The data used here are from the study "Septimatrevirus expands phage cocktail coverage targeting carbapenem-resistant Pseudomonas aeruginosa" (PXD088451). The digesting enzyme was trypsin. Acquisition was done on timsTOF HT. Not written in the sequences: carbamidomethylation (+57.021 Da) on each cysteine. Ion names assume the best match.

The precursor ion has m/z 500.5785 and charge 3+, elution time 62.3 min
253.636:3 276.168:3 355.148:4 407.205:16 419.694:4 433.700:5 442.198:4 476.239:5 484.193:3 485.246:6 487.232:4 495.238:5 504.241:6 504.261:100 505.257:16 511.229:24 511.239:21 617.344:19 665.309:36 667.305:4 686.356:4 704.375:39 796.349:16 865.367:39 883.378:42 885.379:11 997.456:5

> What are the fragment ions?
- y2, 276.168
- y3, 407.205
- b8^2, 442.198
- y4-NH3, 487.232
- y4, 504.261
- b4, 511.229
- y5, 617.344
- b6, 665.309
- y6-H2O, 686.356
- y6, 704.375
- b7, 796.349
- b8-H2O, 865.367
- b8, 883.378

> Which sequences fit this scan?
1. MHLEPGMSLPMTR	secure, 99%

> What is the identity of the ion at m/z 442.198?
The signal at m/z 442.198 is annotated b8^2: the first 8 residues (MHLEPGMS), charge 2+.

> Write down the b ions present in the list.
b4, b6, b7 and b8.